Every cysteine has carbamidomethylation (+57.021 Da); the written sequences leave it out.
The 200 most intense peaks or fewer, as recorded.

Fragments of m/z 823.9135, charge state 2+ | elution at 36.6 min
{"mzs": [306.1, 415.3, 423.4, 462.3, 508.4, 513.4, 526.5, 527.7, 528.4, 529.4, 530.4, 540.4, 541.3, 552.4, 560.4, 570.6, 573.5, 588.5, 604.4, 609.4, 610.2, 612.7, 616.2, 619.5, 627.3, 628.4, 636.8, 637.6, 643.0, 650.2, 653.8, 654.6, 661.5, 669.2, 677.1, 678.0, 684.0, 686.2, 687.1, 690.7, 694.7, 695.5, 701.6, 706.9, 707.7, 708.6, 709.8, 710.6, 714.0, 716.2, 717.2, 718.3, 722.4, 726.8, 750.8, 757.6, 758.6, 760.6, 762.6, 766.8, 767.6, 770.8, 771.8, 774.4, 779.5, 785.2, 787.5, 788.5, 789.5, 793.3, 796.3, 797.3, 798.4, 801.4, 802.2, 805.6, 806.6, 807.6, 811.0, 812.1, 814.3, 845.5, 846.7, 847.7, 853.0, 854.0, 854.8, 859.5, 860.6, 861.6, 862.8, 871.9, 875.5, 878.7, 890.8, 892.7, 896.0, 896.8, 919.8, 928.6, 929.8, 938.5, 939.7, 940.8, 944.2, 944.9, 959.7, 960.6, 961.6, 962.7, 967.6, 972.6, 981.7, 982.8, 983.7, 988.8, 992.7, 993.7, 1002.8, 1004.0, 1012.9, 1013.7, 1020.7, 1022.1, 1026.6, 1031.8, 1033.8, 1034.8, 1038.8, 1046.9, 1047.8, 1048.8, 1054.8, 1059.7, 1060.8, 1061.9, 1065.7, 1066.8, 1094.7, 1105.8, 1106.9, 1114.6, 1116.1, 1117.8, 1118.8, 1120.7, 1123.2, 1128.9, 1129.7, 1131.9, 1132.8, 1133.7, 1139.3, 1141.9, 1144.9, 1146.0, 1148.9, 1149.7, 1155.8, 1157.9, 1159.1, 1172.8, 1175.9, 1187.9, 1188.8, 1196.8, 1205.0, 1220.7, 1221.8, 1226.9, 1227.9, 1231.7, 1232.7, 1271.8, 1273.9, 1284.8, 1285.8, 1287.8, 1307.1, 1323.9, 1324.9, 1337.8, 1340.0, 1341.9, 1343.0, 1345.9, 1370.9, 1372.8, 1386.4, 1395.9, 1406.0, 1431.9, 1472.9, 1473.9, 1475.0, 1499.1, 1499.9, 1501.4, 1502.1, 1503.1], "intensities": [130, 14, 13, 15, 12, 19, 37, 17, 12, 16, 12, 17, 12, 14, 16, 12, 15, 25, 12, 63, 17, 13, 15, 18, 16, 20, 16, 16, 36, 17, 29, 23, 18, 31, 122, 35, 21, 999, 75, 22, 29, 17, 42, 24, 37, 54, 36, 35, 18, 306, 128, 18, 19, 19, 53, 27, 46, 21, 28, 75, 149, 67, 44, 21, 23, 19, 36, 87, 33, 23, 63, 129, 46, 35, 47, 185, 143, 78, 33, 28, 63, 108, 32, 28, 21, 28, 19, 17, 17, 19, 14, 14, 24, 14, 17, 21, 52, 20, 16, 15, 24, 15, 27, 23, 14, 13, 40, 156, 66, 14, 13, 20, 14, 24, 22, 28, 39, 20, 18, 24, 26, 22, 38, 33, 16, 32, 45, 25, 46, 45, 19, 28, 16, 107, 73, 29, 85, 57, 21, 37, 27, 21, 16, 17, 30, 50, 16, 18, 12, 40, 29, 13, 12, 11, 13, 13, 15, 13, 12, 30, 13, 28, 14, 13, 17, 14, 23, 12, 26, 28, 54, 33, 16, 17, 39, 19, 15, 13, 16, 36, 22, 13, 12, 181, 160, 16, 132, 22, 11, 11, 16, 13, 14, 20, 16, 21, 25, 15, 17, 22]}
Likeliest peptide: IYPTLVDHVTSDMR 99%
Formula: C72H115N19O23S
Calculated monoisotopic mass: 1645.8134 Da
Matched intensity: 35%
Backbone bonds with an ion: 11 of 13
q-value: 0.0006
Cleavage: one end was not made by the enzyme
Fragment ions:
ion	m/z
y2	306.1
b5	588.5
y5	609.4
y5 iso1	610.2
y12-H2O++	677.1
y12++	686.2
y6	708.6
y13++	767.6
y7	845.5
y7 iso1	846.7
b8	939.7
y8	960.6
y8 iso1	961.6
b9-H2O	1020.7
b9	1038.8
y9	1059.7
y9 iso1	1060.8
y10	1172.8
b11	1226.9
y11	1273.9
b12	1341.9
b12 iso1	1343.0
y12	1370.9

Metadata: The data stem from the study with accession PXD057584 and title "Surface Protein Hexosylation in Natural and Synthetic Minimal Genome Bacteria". Organisms in this study: Mycoplasmoides genitalium G37 and Mycoplasma mycoides subsp. capri str. GM12. Recorded for this sample: strain: JCVI-Syn3A; material: membrane-enriched cell fraction; genotype: synthetic minimal genome; medium: SP4 medium with 3 mg/mL maltose; time: stationary phase; extract: trypsin/Lys-C digest, C18 cleanup. Proteolysis was carried out with trypsin. The measurements were made on LTQ Orbitrap Velos Pro. Expect fragment mass errors of up to 0.5 m/z.